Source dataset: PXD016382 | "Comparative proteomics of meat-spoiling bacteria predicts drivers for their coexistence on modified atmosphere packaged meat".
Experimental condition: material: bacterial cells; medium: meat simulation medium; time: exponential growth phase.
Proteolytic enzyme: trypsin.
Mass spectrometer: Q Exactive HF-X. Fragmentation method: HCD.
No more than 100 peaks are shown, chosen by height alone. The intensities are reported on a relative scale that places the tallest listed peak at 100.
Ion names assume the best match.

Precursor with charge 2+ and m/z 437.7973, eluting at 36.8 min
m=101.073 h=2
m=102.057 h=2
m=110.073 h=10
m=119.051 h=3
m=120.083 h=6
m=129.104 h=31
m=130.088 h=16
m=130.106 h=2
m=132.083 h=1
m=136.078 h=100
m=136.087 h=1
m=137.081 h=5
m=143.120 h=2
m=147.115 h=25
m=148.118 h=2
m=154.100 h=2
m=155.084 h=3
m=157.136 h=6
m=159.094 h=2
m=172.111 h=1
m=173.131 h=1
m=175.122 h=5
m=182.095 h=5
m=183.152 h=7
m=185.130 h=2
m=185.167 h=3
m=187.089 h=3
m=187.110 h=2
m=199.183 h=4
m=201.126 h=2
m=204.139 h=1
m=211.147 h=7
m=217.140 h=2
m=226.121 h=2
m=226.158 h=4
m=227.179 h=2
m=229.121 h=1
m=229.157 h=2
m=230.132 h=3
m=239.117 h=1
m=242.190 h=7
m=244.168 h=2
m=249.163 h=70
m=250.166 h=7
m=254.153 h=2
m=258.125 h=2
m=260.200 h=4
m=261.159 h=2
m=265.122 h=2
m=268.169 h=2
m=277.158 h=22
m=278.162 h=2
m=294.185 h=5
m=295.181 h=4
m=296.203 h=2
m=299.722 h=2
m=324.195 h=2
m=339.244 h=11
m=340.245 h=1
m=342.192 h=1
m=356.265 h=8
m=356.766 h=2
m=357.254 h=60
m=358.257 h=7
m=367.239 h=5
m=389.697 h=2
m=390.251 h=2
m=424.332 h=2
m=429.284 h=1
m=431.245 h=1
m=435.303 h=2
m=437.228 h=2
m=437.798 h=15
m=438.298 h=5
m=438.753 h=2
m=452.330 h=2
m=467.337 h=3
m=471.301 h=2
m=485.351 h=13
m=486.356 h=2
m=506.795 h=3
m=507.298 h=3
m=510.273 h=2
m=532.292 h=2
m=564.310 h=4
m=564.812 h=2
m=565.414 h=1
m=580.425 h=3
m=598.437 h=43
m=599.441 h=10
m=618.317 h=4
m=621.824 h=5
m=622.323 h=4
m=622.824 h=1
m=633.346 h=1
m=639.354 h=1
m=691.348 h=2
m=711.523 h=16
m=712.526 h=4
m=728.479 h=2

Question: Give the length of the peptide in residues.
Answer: The peptide has 7 residues.

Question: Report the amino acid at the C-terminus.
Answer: Lysine [K].

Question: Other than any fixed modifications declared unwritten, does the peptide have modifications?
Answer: No, none to report.

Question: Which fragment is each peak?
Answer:
m/z 136.078: immonium Y
m/z 249.163: a2+
m/z 357.254: y3+
m/z 598.437: y5+
m/z 129.104: y1-H2O+
m/z 147.115: y1+
m/z 277.158: b2+
m/z 711.523: y6+
m/z 130.088: y1-NH3+
m/z 437.798: precursor++
m/z 485.351: y4+
m/z 339.244: y3-H2O+
m/z 599.441: y5+ isotope
m/z 356.265: y6++
m/z 358.257: y3+ isotope
m/z 250.166: a2+ isotope
m/z 211.147: internal PI
m/z 183.152: internal PI-CO
m/z 242.190: y2-H2O+
m/z 137.081: immonium Y isotope
m/z 438.298: precursor++ isotope
m/z 712.526: y6+ isotope
m/z 199.183: internal LL-CO
m/z 260.200: y2+
m/z 226.158: internal KP
m/z 467.337: y4-H2O+
m/z 356.766: y6++ isotope
m/z 278.162: b2+ isotope
m/z 486.356: y4+ isotope
m/z 728.479: b6+
m/z 452.330: internal LLKP
m/z 299.722: y5++
m/z 227.179: internal LL
m/z 130.106: y1-H2O+ isotope
m/z 148.118: y1+ isotope
m/z 340.245: y3-H2O+ isotope
m/z 429.284: precursor-NH3++

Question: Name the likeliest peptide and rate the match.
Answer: YLLKPIK
Estimated confidence: 99%

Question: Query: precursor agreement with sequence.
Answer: Calc. m/z 437.7917, error +12.9 ppm.

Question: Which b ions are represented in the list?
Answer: b2 and b6.